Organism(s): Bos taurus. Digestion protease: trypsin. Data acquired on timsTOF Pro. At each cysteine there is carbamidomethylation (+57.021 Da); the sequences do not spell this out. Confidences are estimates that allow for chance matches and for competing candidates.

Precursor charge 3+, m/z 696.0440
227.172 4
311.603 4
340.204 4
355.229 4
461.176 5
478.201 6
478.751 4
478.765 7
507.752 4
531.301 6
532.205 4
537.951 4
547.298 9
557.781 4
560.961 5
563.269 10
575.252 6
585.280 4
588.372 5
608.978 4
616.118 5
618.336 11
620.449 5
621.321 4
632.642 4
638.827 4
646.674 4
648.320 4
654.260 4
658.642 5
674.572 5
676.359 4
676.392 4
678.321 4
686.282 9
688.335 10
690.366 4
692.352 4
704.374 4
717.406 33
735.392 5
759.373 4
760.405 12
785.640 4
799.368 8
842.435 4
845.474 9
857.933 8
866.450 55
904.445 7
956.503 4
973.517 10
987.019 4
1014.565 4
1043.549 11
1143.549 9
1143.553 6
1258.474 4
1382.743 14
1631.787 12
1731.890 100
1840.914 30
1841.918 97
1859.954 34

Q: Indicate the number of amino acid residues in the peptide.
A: Number of residues: 19.

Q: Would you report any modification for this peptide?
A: Negative.

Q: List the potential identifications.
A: LIQPDHPQIAQQVAASLEK [confident, 99%]

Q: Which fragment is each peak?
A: 227.172 b2, 355.229 b3, 478.201 QPDH internal, 478.751 y9-NH3 2+, 547.298 y5, 575.252 PDHPQ internal, 618.336 y6, 621.321 b11 2+, 676.359 b12-H2O 2+, 688.335 PDHPQI internal, 690.366 p-NH3 3+, 704.374 b6, 717.406 y7, 760.405 y14 2+, 845.474 y8, 857.933 y16-NH3 2+, 866.450 y16 2+, 956.503 y9-NH3, 973.517 y9, 987.019 y18 2+, 1043.549 p 2+, 1382.743 y13, 1731.890 y16, 1841.918 y17-H2O, 1859.954 y17

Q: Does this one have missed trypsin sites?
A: None.

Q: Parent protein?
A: Probable E3 ubiquitin-protein ligase HERC4 (HERC4, A0A3Q1LS42), residues 494 to 512.

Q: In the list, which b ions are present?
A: b2, b3, b6 and b11.